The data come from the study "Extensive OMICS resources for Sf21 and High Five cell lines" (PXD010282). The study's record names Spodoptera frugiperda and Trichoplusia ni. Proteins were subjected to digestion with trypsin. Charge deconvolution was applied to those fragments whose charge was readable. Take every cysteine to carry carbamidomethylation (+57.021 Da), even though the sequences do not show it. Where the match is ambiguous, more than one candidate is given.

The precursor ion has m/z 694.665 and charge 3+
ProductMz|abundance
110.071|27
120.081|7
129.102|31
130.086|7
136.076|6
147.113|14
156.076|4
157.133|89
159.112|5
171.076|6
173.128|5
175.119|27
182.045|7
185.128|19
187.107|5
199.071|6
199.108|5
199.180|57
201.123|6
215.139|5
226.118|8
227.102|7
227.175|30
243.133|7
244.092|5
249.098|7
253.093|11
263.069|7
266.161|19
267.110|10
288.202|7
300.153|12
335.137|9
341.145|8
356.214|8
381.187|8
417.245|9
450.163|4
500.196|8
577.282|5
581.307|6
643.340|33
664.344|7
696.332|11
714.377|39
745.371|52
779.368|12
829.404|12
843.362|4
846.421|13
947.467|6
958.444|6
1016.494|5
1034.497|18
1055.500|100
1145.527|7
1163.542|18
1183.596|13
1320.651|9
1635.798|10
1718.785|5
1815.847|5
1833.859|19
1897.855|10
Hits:
* AIDM[Oxidation]SIDHKPEDAPELER - 99%
Chemical formula: C87H140N24O33S | Calculated mass: 2080.9735 Da | Cleavages seen: 12 of 17 | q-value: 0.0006 | Precursor neutral mass: 2080.973 Da
Fragment matches: 110.071: immonium H; 157.133: a2; 173.128: internal-SI-CO; 175.119: y1; 185.128: b2; 199.108: internal-PE-CO; 201.123: internal-SI; 215.139: internal-EL-CO; 227.102: internal-PE; 243.133: internal-EL; 253.093: internal-DH; 263.069: internal-DM[Oxidation]; 266.161: internal-HK; 300.153: b3; 381.187: internal-DHK; 417.245: y3; 643.340: y5; 714.377: y6; 829.404: y7; 958.444: y8; 1055.500: y9; 1183.596: y10; 1320.651: y11; 1635.798: y14; 1833.859: y16-CH4SO; 1897.855: y16